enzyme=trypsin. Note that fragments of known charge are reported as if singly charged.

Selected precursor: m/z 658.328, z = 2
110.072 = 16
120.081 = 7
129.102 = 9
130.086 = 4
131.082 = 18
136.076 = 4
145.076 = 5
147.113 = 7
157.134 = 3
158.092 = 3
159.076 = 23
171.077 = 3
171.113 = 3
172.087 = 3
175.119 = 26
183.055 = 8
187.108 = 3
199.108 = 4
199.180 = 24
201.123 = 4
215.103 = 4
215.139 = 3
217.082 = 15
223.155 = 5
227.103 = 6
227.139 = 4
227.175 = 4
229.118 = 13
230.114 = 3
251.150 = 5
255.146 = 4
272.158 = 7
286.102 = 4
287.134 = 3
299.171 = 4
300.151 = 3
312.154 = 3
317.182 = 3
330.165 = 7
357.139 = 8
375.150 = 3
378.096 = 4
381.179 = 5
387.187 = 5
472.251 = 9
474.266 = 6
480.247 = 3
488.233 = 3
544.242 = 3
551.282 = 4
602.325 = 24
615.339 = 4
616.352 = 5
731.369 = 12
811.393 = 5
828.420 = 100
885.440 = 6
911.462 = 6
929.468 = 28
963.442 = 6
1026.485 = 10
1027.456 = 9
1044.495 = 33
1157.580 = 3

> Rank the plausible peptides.
SAIDTPEGAGLER, 0.99

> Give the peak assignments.
131.08 (a(2)), 158.09 (y(1)-NH3), 159.08 (b(2)), 171.11 (internal GL), 175.12 (y(1)), 199.11 (internal TP), 201.12 (internal ID-CO), 217.08 (internal DT), 227.10 (internal PE), 229.12 (internal ID), 272.16 (b(3)), 287.13 (y(2)-NH3), 299.17 (internal GAGL), 312.15 (internal IDT-H2O), 330.17 (internal IDT), 387.19 (b(4)), 474.27 (y(4)), 488.23 (b(5)), 602.33 (y(6)), 731.37 (y(7)), 811.39 (y(8)-NH3), 828.42 (y(8)), 911.46 (y(9)-H2O), 929.47 (y(9)), 1026.49 (y(10)-H2O), 1044.50 (y(10)), 1157.58 (y(11))